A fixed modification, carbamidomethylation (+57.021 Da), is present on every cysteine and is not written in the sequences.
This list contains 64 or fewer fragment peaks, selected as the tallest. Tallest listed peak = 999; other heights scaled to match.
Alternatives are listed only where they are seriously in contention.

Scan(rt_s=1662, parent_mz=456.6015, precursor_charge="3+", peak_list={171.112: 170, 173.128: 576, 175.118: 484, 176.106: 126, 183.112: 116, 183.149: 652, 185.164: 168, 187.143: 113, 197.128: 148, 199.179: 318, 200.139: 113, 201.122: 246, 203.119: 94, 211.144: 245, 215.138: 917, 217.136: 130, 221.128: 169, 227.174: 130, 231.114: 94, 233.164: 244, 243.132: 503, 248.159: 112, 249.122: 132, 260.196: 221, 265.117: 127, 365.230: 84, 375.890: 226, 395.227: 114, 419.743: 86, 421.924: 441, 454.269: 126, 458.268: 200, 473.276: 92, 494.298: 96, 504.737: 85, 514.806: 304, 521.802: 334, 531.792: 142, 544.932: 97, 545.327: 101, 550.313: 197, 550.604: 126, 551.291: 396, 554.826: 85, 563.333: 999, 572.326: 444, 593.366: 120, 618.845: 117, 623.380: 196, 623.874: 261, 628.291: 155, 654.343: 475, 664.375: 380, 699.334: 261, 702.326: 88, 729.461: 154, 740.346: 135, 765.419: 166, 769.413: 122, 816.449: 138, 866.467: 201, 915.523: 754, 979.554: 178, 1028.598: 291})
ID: IEPLGEAREILK
Assignment confidence: 0.99
Molecular formula: C61H106N16O19; Precursor error: +0.5 ppm; Matched intensity: 34%; Bonds covered: 7 of 11; Precursor neutral mass: 1366.783 Da; Stretches of unproven order: I1-E2, G5-E6, A7-R8, L11-K12
Assignments: 563.333 is y10++, 215.138 is a2, 915.523 is y8, 243.132 is b2, 514.806 is y9++, 1028.598 is y9, 375.890 is y10+++, 260.196 is y2, 866.467 is b8, 458.268 is y8++, 729.461 is y6, 618.845 is y11-H2O++, 187.143 is y3++, 554.826 is y10-NH3++, 365.230 is y6++

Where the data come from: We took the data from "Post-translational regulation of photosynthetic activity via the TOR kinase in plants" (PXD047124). The sample originates from Nicotiana benthamiana. Experimental condition: material: leaf; treatment: vehicle (DMSO). Proteins were subjected to digestion with trypsin. Acquisition: HCD on Q Exactive.